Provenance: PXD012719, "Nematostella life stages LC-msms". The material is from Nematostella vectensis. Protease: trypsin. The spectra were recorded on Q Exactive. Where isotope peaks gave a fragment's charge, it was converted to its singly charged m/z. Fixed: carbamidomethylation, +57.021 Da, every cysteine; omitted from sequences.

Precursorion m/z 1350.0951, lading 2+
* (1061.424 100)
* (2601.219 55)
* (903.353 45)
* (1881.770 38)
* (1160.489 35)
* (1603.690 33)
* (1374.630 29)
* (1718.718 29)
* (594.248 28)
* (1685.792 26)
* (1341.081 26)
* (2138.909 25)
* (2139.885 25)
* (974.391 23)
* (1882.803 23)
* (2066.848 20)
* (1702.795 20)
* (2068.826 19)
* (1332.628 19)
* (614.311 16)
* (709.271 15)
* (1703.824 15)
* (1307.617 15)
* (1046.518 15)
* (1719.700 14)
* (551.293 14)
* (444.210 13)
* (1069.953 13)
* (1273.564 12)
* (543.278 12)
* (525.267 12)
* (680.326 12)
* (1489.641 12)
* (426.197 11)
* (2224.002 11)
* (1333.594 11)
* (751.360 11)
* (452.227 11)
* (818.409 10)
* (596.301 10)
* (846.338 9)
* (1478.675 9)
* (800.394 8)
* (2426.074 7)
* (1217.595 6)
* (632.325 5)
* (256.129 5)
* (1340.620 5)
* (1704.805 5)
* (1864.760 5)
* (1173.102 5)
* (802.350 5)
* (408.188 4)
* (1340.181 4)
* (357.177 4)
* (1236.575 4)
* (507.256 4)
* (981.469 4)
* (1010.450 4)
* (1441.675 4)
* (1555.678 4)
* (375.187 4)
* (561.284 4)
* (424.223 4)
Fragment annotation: 594.25 (y4), 709.27 (y5 +D), 846.34 (y6 +H), 903.35 (y7 +G), 974.39 (y8 +A), 1061.42 (y9 +S), 1160.49 (y10 +V), 1273.56 (y11 +L), 1374.63 (y12 +T), 1489.64 (y13 +D), 1603.69 (y14 +N), 802.35 (y14++), 1718.72 (y15 +D), 1881.77 (y16 +Y), 2138.91 (y18 +AW), 1069.95 (y18++), 2426.07 (y21 +TSV), 375.19 (b4), 561.28 (b6 +SV), 632.33 (b7 +A), 818.41 (b8 +W), 981.47 (b9 +Y), 1864.76 (y16-NH3), 256.13 (b3-H2O), 357.18 (b4-H2O), 444.21 (b5-H2O), 543.28 (b6-H2O), 614.31 (b7-H2O), 800.39 (b8-H2O), 1341.08 (precursor-H2O++)
Best candidate: SSVTSVAWYDNDTLVSAGHDCCVR (0.75)
Observed mass: 2698.176 Da